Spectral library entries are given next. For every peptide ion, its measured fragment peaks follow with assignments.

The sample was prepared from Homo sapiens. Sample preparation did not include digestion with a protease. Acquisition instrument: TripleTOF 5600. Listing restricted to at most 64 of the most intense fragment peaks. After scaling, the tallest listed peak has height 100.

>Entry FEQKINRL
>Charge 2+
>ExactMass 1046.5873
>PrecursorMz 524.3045
m/e|Rel. Int.|Ion
84.084|13|
101.071|12|Imm-Q
120.082|41|Imm-F
186.094|9|
240.099|10|
240.135|8|
249.097|8|
249.120|42|a2
249.128|35|
249.137|8|
257.200|7|
277.114|20|b2
277.126|12|
288.199|10|y2
377.240|43|
377.733|34|y6-NH3^2
402.236|15|
402.244|37|y3
402.257|25|
405.187|7|
423.198|8|
441.753|16|y7-H2O^2
450.775|10|y7^2
467.746|8|
467.772|8|
477.291|10|
515.239|11|
515.272|17|
515.319|39|
515.345|32|
577.309|19|
618.377|13|
640.401|9|
643.403|15|
643.423|79|y5
658.392|16|
658.414|7|
658.433|9|
752.419|13|
753.474|35|
754.458|7|y6-NH3
769.416|8|
769.440|15|
771.476|92|y6
771.494|51|
771.526|19|
781.421|10|
781.441|17|
781.463|9|
865.490|13|
882.504|36|y7-H2O
882.550|18|
882.554|8|
883.496|10|y7-NH3
900.504|10|
900.531|8|y7
916.472|8|
916.509|18|b7
934.512|46|
1029.564|17|
1029.656|100|
1047.373|8|
1047.499|19|
1059.705|14|
//
Est. probability: 0.99

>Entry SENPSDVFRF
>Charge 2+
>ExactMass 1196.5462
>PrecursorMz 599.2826
m/e|Rel. Int.|Ion
60.051|4|
70.070|11|
85.095|3|
87.058|6|
126.055|3|
157.101|3|
159.085|3|
167.085|9|
171.076|5|
189.089|21|a2
197.054|3|
199.066|3|
203.102|5|
209.091|5|
217.082|24|b2
247.140|3|
251.138|3|
272.108|3|
275.210|3|
315.166|3|
322.187|7|y2
331.137|6|
342.123|5|
369.136|4|
373.171|4|
413.167|4|
421.254|7|
423.189|7|
424.297|4|
434.225|20|y7^2
443.215|5|
447.206|4|
469.265|6|y3
474.211|11|
491.241|11|y8^2
510.232|4|
518.268|4|
529.157|4|
538.310|4|
561.741|4|
568.317|10|y4
582.264|4|
605.322|6|
623.316|8|
637.366|4|
648.376|4|
649.238|3|
678.235|3|
683.356|18|y5
687.355|4|
702.371|9|
720.366|11|
752.379|3|y6-H2O
770.386|26|y6
781.289|3|
816.435|3|
830.512|3|
849.423|3|y7-H2O
867.441|100|y7
963.468|12|y8-H2O
964.454|11|y8-NH3
981.475|22|y8
1121.482|8|
1179.612|8|
//
Est. probability: 0.99

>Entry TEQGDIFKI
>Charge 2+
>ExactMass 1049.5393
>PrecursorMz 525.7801
m/e|Rel. Int.|Ion
84.050|10|
101.072|10|Imm-Q
101.075|12|
120.082|11|Imm-F
129.104|26|
129.107|23|
129.114|12|
140.072|12|
168.066|22|
171.188|10|
171.198|10|
185.093|17|
203.100|48|
203.104|100|a2
203.113|31|
203.119|10|
231.095|44|b2
231.101|66|
231.109|14|
260.195|27|y2
260.199|10|
260.204|25|
276.165|10|
276.171|16|
276.175|10|
276.179|25|
283.106|20|
286.145|17|
301.114|17|int(QGD)
359.159|12|b3
369.177|15|
369.186|13|
369.201|14|
386.203|12|
397.178|14|
407.260|12|
407.265|27|y3
520.351|20|y4
689.357|11|
692.367|9|
692.378|38|
692.387|24|
692.395|27|y6
692.405|37|
791.366|16|b7
802.434|39|y7-H2O
803.419|21|y7-NH3
803.452|11|
820.422|17|
820.435|32|
820.444|28|
820.451|78|
820.460|22|y7
820.474|29|
820.486|20|
919.470|12|b8
949.497|13|y8
970.503|9|
1033.536|19|
1050.529|52|
1050.548|47|prec
1050.562|14|
1050.572|21|
1233.691|11|
//
Est. probability: 0.99

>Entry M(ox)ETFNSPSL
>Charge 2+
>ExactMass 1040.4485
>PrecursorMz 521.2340
m/e|Rel. Int.|Ion
70.070|45|
86.097|22|Imm-L/I
120.090|12|
133.107|12|
185.101|12|
195.081|12|
201.100|28|
207.056|12|
215.131|13|
219.134|35|y2
243.150|13|
249.084|13|
259.073|13|b2-H2O
263.211|26|
277.092|46|b2
295.143|13|
301.159|14|
313.212|14|
316.190|40|y3
334.618|14|
338.144|16|
349.159|21|
350.224|21|
358.199|21|
360.124|49|b3-H2O
373.206|14|
378.133|57|b3
416.137|22|
419.150|15|
425.174|15|
429.158|15|
432.200|15|
439.230|19|
443.174|15|
447.173|15|
450.215|30|
456.197|19|
457.713|30|
493.251|16|
503.246|20|
507.183|16|b4-H2O
509.673|16|
512.226|20|prec-H2O^2
530.201|16|
538.235|16|
571.218|25|
591.247|25|
595.253|32|
626.247|11|
639.245|17|b5
644.276|17|
648.322|12|
662.292|26|
663.238|26|
664.260|18|
690.244|12|
708.273|62|b6-H2O
709.256|28|b6-NH3
726.284|100|b6
741.314|18|
754.409|26|
846.362|14|b8-CH4SO
881.317|20|
910.373|40|b8
//
Est. probability: 0.99

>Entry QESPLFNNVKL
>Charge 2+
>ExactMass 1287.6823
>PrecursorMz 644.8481
m/e|Rel. Int.|Ion
84.046|20|Imm-E-H2O
102.056|20|Imm-E
129.103|44|
183.145|13|
201.134|43|
212.107|31|
229.089|24|
229.100|28|
241.081|42|b2-NH3
258.107|54|b2
258.117|40|
260.188|28|
260.199|51|y2
327.122|27|
343.118|17|
345.144|30|b3
358.221|16|
369.181|24|
376.162|20|int(FNN)
376.169|16|
393.166|14|
397.173|17|
407.157|17|
421.279|55|
422.215|14|
425.171|16|b4-NH3
459.224|32|
475.244|14|
479.201|50|
480.273|25|
498.267|18|
516.303|15|y9^2
524.247|18|
525.268|15|
527.178|15|
566.304|19|
569.262|34|
569.277|15|
586.306|35|
587.357|15|y5
614.297|19|
627.329|15|
635.854|46|prec-H2O^2
685.383|16|
734.417|64|y6
734.431|36|
791.376|17|
805.430|21|
847.507|17|y7
849.319|57|
912.425|29|b8-H2O
943.507|40|
944.530|13|
944.539|62|
944.560|57|y8
977.482|40|
1011.444|14|
1030.599|14|
1031.577|50|
1031.591|32|y9
1270.674|100|
1270.718|55|
1288.702|36|prec
1478.908|19|
//
Est. probability: 0.99

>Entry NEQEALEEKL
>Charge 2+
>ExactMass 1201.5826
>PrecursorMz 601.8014
m/e|Rel. Int.|Ion
70.033|14|
84.046|29|
101.073|15|
129.103|67|
171.192|16|
173.105|26|
175.075|47|
185.053|16|
185.062|25|
199.064|20|
199.073|21|
201.083|15|
203.108|22|
216.097|100|a2
226.085|52|b2-H2O
240.134|50|
240.143|22|
241.082|13|
244.090|56|b2
258.114|31|
260.192|35|y2
260.207|13|
260.214|13|
314.176|16|
371.227|20|y3-H2O
372.143|17|
372.156|17|b3
389.238|29|y3
389.248|25|
443.215|13|int(EALE)
461.193|13|
479.188|18|
479.216|13|
480.253|13|y8^2
481.144|18|
485.242|13|
487.193|18|
501.196|27|b4
518.282|36|y4
535.183|14|
553.257|25|
583.787|18|
702.394|29|y6
702.418|43|
711.239|15|
793.260|15|
831.446|31|y7
831.458|16|
941.488|62|y8-H2O
941.524|16|
959.476|33|
959.499|33|y8
959.517|27|
959.531|27|
1035.538|23|
1098.511|22|
1098.521|62|
1098.537|17|
1098.553|22|
1185.572|18|
1202.542|20|
1202.582|67|prec
1202.608|40|
1202.622|20|
//
Est. probability: 0.99